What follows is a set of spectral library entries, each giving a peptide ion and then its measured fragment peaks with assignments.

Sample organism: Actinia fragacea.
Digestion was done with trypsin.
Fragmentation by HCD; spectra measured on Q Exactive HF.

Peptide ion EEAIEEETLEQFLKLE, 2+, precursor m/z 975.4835
#1 MZ: 120.081 rel: 159 id: immonium F
#2 MZ: 129.103 rel: 972
#3 MZ: 148.061 rel: 99 id: y1
#4 MZ: 157.134 rel: 177 id: internal AI-CO
#5 MZ: 185.129 rel: 109 id: internal AI
#6 MZ: 213.087 rel: 92
#7 MZ: 231.098 rel: 238 id: a2
#8 MZ: 241.082 rel: 314 id: b2-H2O
#9 MZ: 242.186 rel: 235 id: internal LK
#10 MZ: 243.134 rel: 172 id: y2-H2O
#11 MZ: 259.093 rel: 605 id: b2
#12 MZ: 261.145 rel: 266 id: y2
#13 MZ: 284.124 rel: 204
#14 MZ: 312.119 rel: 519 id: b3-H2O
#15 MZ: 330.130 rel: 999 id: b3
#16 MZ: 372.175 rel: 90 id: internal IEE
#17 MZ: 388.135 rel: 124 id: internal EEE
#18 MZ: 389.239 rel: 633 id: y3
#19 MZ: 397.208 rel: 303
#20 MZ: 415.219 rel: 130 id: a4
#21 MZ: 425.203 rel: 201 id: b4-H2O
#22 MZ: 443.214 rel: 201 id: b4
#23 MZ: 502.323 rel: 187 id: y4
#24 MZ: 554.245 rel: 108 id: b5-H2O
#25 MZ: 572.256 rel: 105 id: b5
#26 MZ: 584.256 rel: 99
#27 MZ: 602.266 rel: 83
#28 MZ: 649.391 rel: 175 id: y5
#29 MZ: 759.439 rel: 105 id: y6-H2O
#30 MZ: 760.432 rel: 87
#31 MZ: 777.449 rel: 91 id: y6
#32 MZ: 906.492 rel: 143 id: y7
#33 MZ: 913.379 rel: 93 id: b8-H2O
#34 MZ: 1120.632 rel: 105 id: y9
#35 MZ: 1121.631 rel: 120 id: y9 M+1
#36 MZ: 1231.654 rel: 86 id: y10-H2O
#37 MZ: 1249.664 rel: 127 id: y10
#38 MZ: 1360.701 rel: 113 id: y11-H2O
#39 MZ: 1378.711 rel: 190 id: y11
#40 MZ: 1507.749 rel: 285 id: y12
Estimated confidence: confident, 99%

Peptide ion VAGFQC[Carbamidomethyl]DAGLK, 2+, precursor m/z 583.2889
#1 MZ: 101.071 rel: 252 id: immonium Q
#2 MZ: 110.072 rel: 131
#3 MZ: 120.081 rel: 661 id: immonium F
#4 MZ: 129.103 rel: 439 id: y1-H2O
#5 MZ: 130.087 rel: 179 id: y1-NH3
#6 MZ: 133.043 rel: 105 id: immonium C(cam)
#7 MZ: 136.076 rel: 173
#8 MZ: 143.118 rel: 999 id: a2
#9 MZ: 147.113 rel: 284 id: y1
#10 MZ: 159.092 rel: 91
#11 MZ: 171.113 rel: 647 id: b2
#12 MZ: 177.103 rel: 376 id: internal GF-CO
#13 MZ: 205.098 rel: 131 id: internal GF
#14 MZ: 210.463 rel: 80
#15 MZ: 226.119 rel: 115
#16 MZ: 228.135 rel: 411 id: b3
#17 MZ: 239.114 rel: 100
#18 MZ: 276.135 rel: 134 id: internal FQ
#19 MZ: 317.219 rel: 210 id: y3
#20 MZ: 347.208 rel: 135
#21 MZ: 357.177 rel: 173 id: internal DAGL
#22 MZ: 387.097 rel: 75
#23 MZ: 387.186 rel: 141 id: y7-H2O++
#24 MZ: 388.256 rel: 380 id: y4
#25 MZ: 396.189 rel: 69 id: y7++
#26 MZ: 404.124 rel: 115 id: internal QC[Carbamidomethyl]D
#27 MZ: 442.267 rel: 70
#28 MZ: 469.724 rel: 71 id: y8++
#29 MZ: 503.283 rel: 203 id: y5
#30 MZ: 515.155 rel: 116
#31 MZ: 591.298 rel: 79
#32 MZ: 663.313 rel: 627 id: y6
#33 MZ: 773.360 rel: 122 id: y7-H2O
#34 MZ: 774.345 rel: 369 id: y7-NH3
#35 MZ: 777.377 rel: 144
#36 MZ: 791.370 rel: 429 id: y7
#37 MZ: 924.445 rel: 163
#38 MZ: 938.441 rel: 151 id: y8
#39 MZ: 995.461 rel: 776 id: y9
#40 MZ: 1066.497 rel: 329 id: y10
Estimated confidence: confident, 99%